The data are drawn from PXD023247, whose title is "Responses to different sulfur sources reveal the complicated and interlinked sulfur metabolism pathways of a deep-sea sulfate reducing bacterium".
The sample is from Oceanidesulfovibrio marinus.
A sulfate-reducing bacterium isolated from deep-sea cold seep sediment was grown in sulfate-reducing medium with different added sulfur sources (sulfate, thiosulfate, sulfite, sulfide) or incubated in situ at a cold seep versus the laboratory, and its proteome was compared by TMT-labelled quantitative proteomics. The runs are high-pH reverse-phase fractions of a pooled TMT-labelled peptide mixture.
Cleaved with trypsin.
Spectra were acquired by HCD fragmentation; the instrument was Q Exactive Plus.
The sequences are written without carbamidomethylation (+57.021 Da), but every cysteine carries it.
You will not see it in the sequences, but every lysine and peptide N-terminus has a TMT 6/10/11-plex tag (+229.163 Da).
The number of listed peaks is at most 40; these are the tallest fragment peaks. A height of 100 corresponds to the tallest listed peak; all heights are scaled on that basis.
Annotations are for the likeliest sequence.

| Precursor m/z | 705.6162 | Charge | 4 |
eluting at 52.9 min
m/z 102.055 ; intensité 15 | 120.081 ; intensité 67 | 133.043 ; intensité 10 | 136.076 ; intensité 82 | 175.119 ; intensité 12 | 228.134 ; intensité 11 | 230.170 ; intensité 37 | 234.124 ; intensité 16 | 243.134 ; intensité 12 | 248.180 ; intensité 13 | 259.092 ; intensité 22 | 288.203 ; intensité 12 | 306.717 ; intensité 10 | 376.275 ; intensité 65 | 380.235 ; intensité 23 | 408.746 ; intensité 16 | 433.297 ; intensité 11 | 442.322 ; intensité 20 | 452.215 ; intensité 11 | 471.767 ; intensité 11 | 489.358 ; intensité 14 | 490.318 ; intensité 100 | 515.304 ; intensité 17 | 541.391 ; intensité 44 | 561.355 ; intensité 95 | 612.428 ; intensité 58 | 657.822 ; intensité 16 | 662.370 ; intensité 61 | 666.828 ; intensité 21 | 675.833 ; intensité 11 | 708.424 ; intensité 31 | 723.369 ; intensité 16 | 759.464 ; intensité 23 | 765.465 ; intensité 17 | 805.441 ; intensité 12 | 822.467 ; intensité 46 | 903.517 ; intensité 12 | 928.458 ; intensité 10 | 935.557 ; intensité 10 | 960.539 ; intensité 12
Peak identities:
* 376.275 = y1 +K
* 490.318 = y2 +N
* 561.355 = y3 +A
* 708.424 = y4 +F
* 822.467 = y5 +N
* 935.557 = y6 +I
* 442.322 = b2 +VI
* 541.391 = b3 +V
* 612.428 = b4 +A
* 759.464 = b5 +M[Oxidation]
* 903.517 = b7 +GS
* 960.539 = b8 +G
* 805.441 = y5-NH3
* 228.134 = internal IN
* 243.134 = internal IE
* 259.092 = internal EE
* 102.055 = imm E
* 120.081 = imm F
* 133.043 = imm C(cam)
* 136.076 = imm Y
* 230.170 = tag ion
Top hit: VIVAM[Oxidation]GSGCETIEEYINFANK
ID confidence: 0.99
Next best: none in contention
Modified residues: oxidation on M5 | Formula: C118[13C]8H201N27[15N]2O39S2 | Calculated mass: 2818.4287 Da | Mass error: +2.5 ppm | Intensity explained: 71% | Precursor neutral mass: 2818.436 Da